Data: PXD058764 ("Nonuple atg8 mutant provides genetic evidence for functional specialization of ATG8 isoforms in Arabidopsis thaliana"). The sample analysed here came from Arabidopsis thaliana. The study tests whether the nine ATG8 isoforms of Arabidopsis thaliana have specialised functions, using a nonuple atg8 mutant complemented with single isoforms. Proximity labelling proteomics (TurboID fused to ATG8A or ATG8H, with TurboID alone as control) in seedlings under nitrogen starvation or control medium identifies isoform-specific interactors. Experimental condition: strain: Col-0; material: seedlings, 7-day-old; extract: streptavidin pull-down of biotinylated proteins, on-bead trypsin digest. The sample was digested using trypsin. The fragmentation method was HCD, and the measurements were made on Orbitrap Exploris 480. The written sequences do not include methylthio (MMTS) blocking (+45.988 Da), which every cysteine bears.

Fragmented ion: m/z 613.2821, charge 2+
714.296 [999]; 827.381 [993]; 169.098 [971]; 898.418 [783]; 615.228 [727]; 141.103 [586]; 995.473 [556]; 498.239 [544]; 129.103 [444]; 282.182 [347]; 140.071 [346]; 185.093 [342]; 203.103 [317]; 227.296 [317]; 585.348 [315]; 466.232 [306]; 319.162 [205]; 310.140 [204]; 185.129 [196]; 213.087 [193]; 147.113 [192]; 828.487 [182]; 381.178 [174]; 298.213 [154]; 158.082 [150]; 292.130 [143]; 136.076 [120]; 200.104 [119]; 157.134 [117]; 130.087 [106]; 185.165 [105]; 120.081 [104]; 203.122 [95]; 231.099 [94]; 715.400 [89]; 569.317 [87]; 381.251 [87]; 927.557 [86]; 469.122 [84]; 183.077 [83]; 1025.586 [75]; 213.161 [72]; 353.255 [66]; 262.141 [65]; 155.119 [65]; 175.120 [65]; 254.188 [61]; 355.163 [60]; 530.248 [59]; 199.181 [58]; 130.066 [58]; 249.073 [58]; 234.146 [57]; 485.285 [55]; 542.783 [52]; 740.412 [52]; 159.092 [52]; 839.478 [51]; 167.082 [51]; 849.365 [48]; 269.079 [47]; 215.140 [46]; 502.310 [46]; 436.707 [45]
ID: ETPAIVCFGDK [near certain, 99%]
Mass error: -1.8 ppm
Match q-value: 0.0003
Fragment assignments:
714.296 [999] y6; 827.381 [993] y7; 169.098 [971] int(PA); 898.418 [783] y8; 615.228 [727] y5; 141.103 [586] int(PA-CO); 995.473 [556] y9; 498.239 [544] y9 2+; 129.103 [444] y1-H2O; 282.182 [347] int(PAI); 140.071 [346] unassigned; 185.093 [342] unassigned; 203.103 [317] a2; 227.296 [317] unassigned; 585.348 [315] unassigned; 466.232 [306] y4; 319.162 [205] y3; 310.140 [204] b3-H2O; 185.129 [196] int(AI); 213.087 [193] b2-H2O; 147.113 [192] y1; 828.487 [182] unassigned; 381.178 [174] b4-H2O; 298.213 [154] unassigned; 158.082 [150] unassigned; 292.130 [143] unassigned; 136.076 [120] unassigned; 200.104 [119] unassigned; 157.134 [117] int(AI-CO); 130.087 [106] y1-NH3; 185.165 [105] int(IV-CO); 120.081 [104] immonium F; 203.122 [95] unassigned; 231.099 [94] b2; 715.400 [89] unassigned; 569.317 [87] unassigned; 381.251 [87] int(PAIV); 927.557 [86] unassigned; 469.122 [84] int(CFGD); 183.077 [83] unassigned; 1025.586 [75] unassigned; 213.161 [72] int(IV); 353.255 [66] unassigned; 262.141 [65] y2; 155.119 [65] unassigned; 175.120 [65] unassigned; 254.188 [61] unassigned; 355.163 [60] unassigned; 530.248 [59] int(PAIVC); 199.181 [58] unassigned; 130.066 [58] unassigned; 249.073 [58] int(VC); 234.146 [57] unassigned; 485.285 [55] unassigned; 542.783 [52] unassigned; 740.412 [52] unassigned; 159.092 [52] unassigned; 839.478 [51] unassigned; 167.082 [51] unassigned; 849.365 [48] unassigned; 269.079 [47] unassigned; 215.140 [46] unassigned; 502.310 [46] unassigned; 436.707 [45] unassigned